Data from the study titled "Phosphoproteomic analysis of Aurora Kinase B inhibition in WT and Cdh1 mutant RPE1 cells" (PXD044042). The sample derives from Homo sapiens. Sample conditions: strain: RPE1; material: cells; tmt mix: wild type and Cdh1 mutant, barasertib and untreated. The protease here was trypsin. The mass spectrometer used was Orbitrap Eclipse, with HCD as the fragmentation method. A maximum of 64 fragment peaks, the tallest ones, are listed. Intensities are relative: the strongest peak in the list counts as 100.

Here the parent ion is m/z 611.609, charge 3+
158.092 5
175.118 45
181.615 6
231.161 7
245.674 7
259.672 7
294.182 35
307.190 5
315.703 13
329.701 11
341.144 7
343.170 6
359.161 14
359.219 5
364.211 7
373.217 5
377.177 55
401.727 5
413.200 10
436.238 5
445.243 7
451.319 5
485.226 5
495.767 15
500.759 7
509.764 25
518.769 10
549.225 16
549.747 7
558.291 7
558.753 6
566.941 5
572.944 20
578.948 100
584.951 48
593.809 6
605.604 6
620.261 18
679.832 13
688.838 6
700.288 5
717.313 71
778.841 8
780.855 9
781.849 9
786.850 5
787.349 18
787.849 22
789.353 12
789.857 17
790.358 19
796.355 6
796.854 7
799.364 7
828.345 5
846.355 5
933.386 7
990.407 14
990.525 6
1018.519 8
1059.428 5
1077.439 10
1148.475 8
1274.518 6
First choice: (tmtpro)-RGS(ph)ASGSEPAGDSDR
Confidence: almost certain, 99%
Modifications: a TMTpro tag on the N-terminus and phosphorylation on S3; Bond coverage: 12 of 14; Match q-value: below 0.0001; Protein match: Biotin--protein ligase (HLCS, P50747); Location: 77-91; Species: Homo sapiens; Neutral mass: 1831.805 Da; Residues the ladder does not order: G11-D12, S13-D14
Interpreted peaks:
prec-H3PO4+++: 578.948
y7+: 717.313
y3+: 377.177
y1+: 175.118
b3-H3PO4++: 294.182
b8-H3PO4++: 509.764
y6+: 620.261
y5+: 549.225
y10+: 990.407
y7++: 359.161
b12-H3PO4++: 679.832
b4-H3PO4++: 329.701
y11+: 1077.439
b5-H2O++: 413.200
b14-H3PO4++: 780.855
y12+: 1148.475
b8-H3PO4+: 1018.519
b8-H2O++: 549.747
b2++: 259.672
int. PAGD: 341.144
b7-H3PO4++: 445.243
y9+: 933.386
b1++: 231.161
b9-H3PO4++: 558.291
b8++: 558.753
prec-H2O+++: 605.604
y14-H3PO4+: 1274.518
b10-H3PO4++: 593.809
b3++: 343.170
y8+: 846.355
y1-NH3+: 158.092
b7-H2O++: 485.226
b5-H3PO4++: 373.217
y7-NH3+: 700.288
y8-H2O+: 828.345
b6-H3PO4++: 401.727
y11-H2O+: 1059.428